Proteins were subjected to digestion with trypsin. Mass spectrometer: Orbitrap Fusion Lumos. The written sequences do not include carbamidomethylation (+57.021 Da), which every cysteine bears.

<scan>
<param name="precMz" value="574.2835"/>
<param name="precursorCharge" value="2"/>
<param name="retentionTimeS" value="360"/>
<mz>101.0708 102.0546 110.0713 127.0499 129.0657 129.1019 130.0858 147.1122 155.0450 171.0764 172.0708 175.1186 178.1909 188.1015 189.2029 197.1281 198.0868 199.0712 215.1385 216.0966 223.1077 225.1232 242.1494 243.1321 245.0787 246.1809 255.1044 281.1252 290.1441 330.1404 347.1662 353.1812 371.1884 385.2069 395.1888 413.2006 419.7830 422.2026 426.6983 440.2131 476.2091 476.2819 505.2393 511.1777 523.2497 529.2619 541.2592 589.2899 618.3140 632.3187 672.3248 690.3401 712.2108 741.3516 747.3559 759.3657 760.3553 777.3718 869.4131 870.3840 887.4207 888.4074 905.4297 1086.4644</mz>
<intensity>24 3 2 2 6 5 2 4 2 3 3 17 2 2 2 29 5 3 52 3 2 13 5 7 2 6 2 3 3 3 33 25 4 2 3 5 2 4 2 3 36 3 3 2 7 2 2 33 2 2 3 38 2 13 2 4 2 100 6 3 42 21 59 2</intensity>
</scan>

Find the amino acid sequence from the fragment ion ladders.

The precursor has m/z 574.2835 and charge 2+, which gives a neutral mass of 1146.552 Da.

The y series goes from the C-terminus, and its starting value is water plus a proton (19.018):
y1 175.1186: +156.1008 = R
y2 290.1441: +115.0255 = D
y3 347.1662: +57.0221 = G
y4 476.2091: +129.0429 = E
y5 589.2899: +113.0808 = L/I
y6 690.3401: +101.0502 = T
y7 777.3718: +87.0317 = S
y8 905.4297: +128.0579 = Q
MH+ exceeds the last y ion by 242.13, corresponding to tentatively E + L/I, or K + N, order unknown

b series, reading in from the N-terminus, initial value a proton (1.007):
b2 243.1321: +242.1248 = tentatively E + L/I, or K + N, order unknown
b3 371.1884: +128.0563 = Q

What the steps support is [242.1248 Da]QSTLEGDR; they leave the rest open. Any L could be I.

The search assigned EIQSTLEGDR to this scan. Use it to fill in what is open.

The gap of 242.1248 is EI, calculated 242.127.
Total: 1146.552 Da calculated, 1146.552 Da from the precursor.

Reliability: 0.99
What each peak is: {"175.1186": "y1", "290.1441": "y2", "347.1662": "y3", "476.2091": "y4", "589.2899": "y5", "690.3401": "y6", "777.3718": "y7", "905.4297": "y8", "243.1321": "b2", "371.1884": "b3", "330.1404": "y3-NH3", "672.3248": "y6-H2O", "759.3657": "y7-H2O", "887.4207": "y8-H2O", "888.4074": "y8-NH3", "225.1232": "b2-H2O", "353.1812": "b3-H2O", "440.2131": "b4-H2O", "541.2592": "b5-H2O", "102.0546": "a1", "215.1385": "a2", "188.1015": "internal-QS-CO", "198.0868": "internal-QS-H2O", "216.0966": "internal-QS", "242.1494": "internal-IQ", "101.0708": "imm. Q"}